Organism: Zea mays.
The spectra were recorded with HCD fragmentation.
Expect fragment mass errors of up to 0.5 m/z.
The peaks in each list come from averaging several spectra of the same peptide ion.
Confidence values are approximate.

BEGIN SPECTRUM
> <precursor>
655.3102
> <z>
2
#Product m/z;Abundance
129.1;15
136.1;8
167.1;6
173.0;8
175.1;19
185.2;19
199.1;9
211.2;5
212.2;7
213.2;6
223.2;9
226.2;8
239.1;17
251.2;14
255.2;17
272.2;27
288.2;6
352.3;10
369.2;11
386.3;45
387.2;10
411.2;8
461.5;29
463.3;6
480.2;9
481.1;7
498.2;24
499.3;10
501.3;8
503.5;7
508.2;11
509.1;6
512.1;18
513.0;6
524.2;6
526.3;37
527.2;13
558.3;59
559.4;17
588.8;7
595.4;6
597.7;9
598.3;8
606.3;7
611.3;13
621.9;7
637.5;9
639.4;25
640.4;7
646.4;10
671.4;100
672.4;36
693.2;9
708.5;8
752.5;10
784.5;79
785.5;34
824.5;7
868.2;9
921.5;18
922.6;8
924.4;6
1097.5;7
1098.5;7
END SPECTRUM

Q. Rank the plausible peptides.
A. DGDTHLLGDNPR, probability 0.99

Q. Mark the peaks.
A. 175.1 y(1), 272.2 y(2), 386.3 y(3), 501.3 y(4), 558.3 y(5), 671.4 y(6), 784.5 y(7), 921.5 y(8), 461.5 y(8)++, 512.1 y(9)++, 173.0 b(2), 288.2 b(3), 526.3 b(5), 639.4 b(6), 752.5 b(7), 924.4 b(9), 255.2 y(2)-NH3, 369.2 y(3)-NH3, 588.8 y(11)-H2O++, 508.2 b(5)-H2O, 498.2 a(5), 611.3 a(6), 646.4 prec-H2O++, 387.2 y(3) iso1, 527.2 b(5) iso1, 559.4 y(5) iso1, 640.4 b(6) iso1, 672.4 y(6) iso1, 785.5 y(7) iso1, 922.6 y(8) iso1